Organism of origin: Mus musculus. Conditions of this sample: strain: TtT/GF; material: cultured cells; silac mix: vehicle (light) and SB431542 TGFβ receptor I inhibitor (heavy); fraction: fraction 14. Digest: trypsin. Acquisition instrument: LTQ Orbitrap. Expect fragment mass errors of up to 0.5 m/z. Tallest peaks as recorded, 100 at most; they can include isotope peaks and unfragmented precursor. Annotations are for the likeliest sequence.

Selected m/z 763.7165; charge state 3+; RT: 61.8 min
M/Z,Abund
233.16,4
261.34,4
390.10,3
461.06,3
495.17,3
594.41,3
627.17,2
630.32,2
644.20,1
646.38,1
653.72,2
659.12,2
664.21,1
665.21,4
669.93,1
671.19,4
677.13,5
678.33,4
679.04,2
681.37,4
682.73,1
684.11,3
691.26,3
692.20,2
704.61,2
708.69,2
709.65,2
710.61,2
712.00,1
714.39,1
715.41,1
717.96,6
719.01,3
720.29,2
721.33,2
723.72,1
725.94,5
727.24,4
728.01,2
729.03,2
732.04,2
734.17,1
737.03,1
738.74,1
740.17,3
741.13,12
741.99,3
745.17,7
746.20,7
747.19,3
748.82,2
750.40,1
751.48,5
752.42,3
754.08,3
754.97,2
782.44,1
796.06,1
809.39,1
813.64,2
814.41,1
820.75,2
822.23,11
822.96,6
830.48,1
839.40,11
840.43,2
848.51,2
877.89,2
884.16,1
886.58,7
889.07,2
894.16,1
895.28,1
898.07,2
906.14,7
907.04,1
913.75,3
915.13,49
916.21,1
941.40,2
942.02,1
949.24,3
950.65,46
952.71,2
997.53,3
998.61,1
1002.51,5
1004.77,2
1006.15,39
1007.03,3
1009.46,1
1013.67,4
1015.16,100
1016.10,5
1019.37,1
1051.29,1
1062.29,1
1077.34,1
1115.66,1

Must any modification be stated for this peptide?
Yes, this peptide carries a heavy SILAC label on R20.

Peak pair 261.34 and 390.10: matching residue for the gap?
The residue matching the gap of 128.76 is glutamate (E), residue mass 129.04.

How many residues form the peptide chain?
A total of 20 residues.

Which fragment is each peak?
495.17 y4, 594.41 y5, 681.37 y6, 839.40 y8, 1002.51 y9, 741.13 y13²⁺, 886.58 y15²⁺, 915.13 y16²⁺, 950.65 y17²⁺, 1015.16 y18²⁺, 261.34 b2, 390.10 b3, 725.94 b12²⁺, 898.07 b16²⁺, 233.16 a2, 822.23 y14²⁺ or y8-NH3, 840.43 y8 13C

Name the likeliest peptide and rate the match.
FIEAGQYNNHLYGTSVQSVR(+6) (prob. 99%)

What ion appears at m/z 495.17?
m/z 495.17 is labelled y4, which refers to the last 4 residues (QSVR), charge 1+.